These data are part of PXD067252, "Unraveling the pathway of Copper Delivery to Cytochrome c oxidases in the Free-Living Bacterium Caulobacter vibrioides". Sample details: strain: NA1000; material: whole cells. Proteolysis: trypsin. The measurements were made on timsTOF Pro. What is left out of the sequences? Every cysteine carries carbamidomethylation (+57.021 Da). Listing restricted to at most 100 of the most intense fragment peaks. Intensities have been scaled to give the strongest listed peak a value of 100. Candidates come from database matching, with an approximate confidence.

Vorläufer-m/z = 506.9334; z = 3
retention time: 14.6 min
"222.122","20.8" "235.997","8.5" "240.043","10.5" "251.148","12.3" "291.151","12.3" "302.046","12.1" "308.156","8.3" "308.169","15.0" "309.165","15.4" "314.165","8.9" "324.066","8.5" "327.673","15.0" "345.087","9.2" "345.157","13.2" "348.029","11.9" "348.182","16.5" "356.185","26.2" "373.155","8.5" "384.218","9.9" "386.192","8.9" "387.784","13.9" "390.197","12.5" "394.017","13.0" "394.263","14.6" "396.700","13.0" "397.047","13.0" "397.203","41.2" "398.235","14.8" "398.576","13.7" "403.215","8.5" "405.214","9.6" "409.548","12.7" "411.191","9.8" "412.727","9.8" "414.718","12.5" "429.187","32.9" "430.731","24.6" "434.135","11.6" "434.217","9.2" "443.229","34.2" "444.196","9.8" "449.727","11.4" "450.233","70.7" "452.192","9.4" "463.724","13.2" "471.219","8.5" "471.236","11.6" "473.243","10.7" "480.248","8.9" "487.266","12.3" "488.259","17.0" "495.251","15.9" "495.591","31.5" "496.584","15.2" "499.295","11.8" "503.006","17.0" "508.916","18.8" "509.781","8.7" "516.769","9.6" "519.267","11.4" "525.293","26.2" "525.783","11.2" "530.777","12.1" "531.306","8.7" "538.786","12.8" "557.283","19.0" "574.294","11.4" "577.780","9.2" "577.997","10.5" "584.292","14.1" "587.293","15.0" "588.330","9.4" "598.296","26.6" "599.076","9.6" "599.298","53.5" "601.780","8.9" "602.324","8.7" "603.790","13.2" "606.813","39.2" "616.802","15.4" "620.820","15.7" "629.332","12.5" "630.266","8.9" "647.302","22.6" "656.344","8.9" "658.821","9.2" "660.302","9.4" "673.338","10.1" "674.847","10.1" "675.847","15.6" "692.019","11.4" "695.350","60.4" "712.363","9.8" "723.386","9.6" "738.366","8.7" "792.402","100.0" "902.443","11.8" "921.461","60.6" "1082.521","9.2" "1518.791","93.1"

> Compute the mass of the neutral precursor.
The expression (m/z − 1.00728) × 3 evaluates to 1517.778 Da.

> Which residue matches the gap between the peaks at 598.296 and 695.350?
That is a gap of 97.054, so it matches proline (P) (residue mass 97.053).

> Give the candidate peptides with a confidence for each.
GLHYQKPPHAQDK
Posterior probability: 0.99

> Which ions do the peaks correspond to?
792.402 y7, 1518.791 parent, 450.233 y11+++, 695.350 y6, 599.298 b5, 443.229 y4-H2O, 429.187 internal-HYQ, 598.296 y5, 557.283 internal-HYQK, 348.182 y6++, 620.820 b11-NH3++, 308.169 b3, 396.700 y7++, 390.197 y3, 629.332 b11++, 291.151 b5-H2O++, 471.236 b4, 674.847 y11++, 412.727 b7++, 452.192 internal-HAQD, 434.217 internal-PHAQ